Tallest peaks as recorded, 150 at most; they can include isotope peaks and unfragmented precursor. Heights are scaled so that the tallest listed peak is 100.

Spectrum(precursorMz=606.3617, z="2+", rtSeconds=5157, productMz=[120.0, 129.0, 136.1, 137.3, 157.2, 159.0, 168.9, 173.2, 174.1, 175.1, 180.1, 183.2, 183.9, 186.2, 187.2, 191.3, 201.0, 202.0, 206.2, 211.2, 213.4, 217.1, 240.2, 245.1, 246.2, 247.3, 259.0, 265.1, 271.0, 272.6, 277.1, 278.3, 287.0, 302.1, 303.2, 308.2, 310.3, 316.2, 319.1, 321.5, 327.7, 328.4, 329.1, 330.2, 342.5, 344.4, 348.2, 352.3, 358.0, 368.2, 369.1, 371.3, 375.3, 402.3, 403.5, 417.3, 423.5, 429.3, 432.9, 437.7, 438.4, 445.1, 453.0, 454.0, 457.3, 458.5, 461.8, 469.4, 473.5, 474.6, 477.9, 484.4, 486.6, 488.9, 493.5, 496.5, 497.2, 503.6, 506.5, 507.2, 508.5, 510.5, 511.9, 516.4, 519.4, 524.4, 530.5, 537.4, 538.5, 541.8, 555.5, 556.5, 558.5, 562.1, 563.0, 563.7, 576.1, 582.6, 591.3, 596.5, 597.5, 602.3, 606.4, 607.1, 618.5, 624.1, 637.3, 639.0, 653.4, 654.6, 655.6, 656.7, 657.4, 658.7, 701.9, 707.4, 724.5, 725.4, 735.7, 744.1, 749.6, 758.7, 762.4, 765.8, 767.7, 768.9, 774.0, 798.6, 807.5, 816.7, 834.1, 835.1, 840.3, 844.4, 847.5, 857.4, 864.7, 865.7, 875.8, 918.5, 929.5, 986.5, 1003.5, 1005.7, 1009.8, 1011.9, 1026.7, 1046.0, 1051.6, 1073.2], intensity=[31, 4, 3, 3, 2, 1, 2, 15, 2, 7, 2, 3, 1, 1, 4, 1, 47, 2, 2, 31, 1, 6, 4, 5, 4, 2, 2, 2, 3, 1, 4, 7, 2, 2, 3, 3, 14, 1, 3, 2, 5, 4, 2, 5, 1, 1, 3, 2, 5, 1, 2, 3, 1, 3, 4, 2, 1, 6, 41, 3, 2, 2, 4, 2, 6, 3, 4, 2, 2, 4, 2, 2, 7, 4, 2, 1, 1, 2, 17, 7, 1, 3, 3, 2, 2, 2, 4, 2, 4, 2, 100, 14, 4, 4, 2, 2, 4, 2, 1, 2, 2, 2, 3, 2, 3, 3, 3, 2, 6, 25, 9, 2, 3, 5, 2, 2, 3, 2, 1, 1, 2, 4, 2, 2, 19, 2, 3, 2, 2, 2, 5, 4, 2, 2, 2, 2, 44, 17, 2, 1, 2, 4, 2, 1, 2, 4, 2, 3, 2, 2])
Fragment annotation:
m/z 175.1: y_1+ +R
m/z 555.5: y_5+
m/z 654.6: y_6+ +V
m/z 767.7: y_7+ +L
m/z 864.7: y_8+ +P
m/z 432.9: y_8++
m/z 506.5: y_9++ +F
m/z 201.0: b_2+ +AE
m/z 348.2: b_3+ +F
m/z 558.5: b_5+ +PL
m/z 657.4: b_6+ +V
m/z 183.2: b_2-H2O+
m/z 330.2: b_3-H2O+
m/z 173.2: a_2+
m/z 417.3: a_4+
m/z 120.0: immonium F
m/z 556.5: y_5+ iso1
m/z 655.6: y_6+ iso1
m/z 865.7: y_8+ iso1
Likeliest peptide: AEFPLVPVLAR
P(correct): 0.99
Modified residues: none | Precursor mass error: +1.2 ppm | Cleavages seen: 6 of 10 | Order not shown by the fragments: A1-E2, P7-A10

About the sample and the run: The biological source of the sample is Methylorubrum extorquens PA1. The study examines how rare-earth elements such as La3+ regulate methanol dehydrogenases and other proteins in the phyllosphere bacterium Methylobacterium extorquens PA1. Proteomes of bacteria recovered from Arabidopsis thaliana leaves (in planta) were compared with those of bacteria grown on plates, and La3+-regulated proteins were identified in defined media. Conditions of this sample: strain: PA1; material: bacterial cells. Protease for the digest: trypsin. MS instrument: Orbitrap Fusion | fragmentation: HCD. Fragment m/z values are accurate only to about 0.5.